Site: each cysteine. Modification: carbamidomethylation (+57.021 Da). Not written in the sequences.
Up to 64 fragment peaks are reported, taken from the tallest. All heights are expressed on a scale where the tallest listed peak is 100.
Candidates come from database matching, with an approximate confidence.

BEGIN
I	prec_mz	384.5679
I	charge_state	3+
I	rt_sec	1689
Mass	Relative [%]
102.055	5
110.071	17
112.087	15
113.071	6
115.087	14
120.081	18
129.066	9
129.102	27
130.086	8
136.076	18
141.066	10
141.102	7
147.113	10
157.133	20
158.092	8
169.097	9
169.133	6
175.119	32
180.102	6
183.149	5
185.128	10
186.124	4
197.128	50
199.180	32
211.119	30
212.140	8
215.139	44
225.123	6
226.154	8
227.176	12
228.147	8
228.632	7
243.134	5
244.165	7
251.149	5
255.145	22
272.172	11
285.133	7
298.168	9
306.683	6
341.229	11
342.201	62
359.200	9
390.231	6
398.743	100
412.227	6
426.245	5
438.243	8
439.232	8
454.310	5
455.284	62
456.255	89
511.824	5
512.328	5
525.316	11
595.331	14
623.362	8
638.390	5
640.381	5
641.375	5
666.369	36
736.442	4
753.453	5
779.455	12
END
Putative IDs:
#1 ELLLARPSPR, secure, 99%
Precursor mass error: -0.3 ppm; Backbone bonds with an ion: 9 of 9; Measured neutral mass: 1150.682 Da
Identified fragments: y7^2 (398.743), y4 (456.255), y6^2 (342.201), y8^2 (455.284), a2 (215.139), y6-NH3 (666.369), int LL-CO (199.180), y1 (175.119), y2-NH3 (255.145), int LA-CO (157.133), imm R-NH3 (112.087), y5-NH3 (595.331), int LL (227.176), y7-NH3 (779.455), int LAR (341.229), y2 (272.172), int LA (185.128), y5-NH3^2 (298.168), y3 (359.200), y1-NH3 (158.092), y4-H2O (438.243), int AR (228.147), y4-NH3 (439.232), y4^2 (228.632), y5^2 (306.683), int ARPS (412.227), y7-NH3^2 (390.231), b2-H2O (225.123), y9^2 isotope (512.328), a1 (102.055), y9^2 (511.824), b2 (243.134), int LLAR (454.310)

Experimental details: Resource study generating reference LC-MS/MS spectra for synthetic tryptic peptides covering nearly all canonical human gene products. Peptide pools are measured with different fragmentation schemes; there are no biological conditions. Recorded for this sample: run type: standard. How were the ions fragmented? By HCD. The peptides are synthetic standards.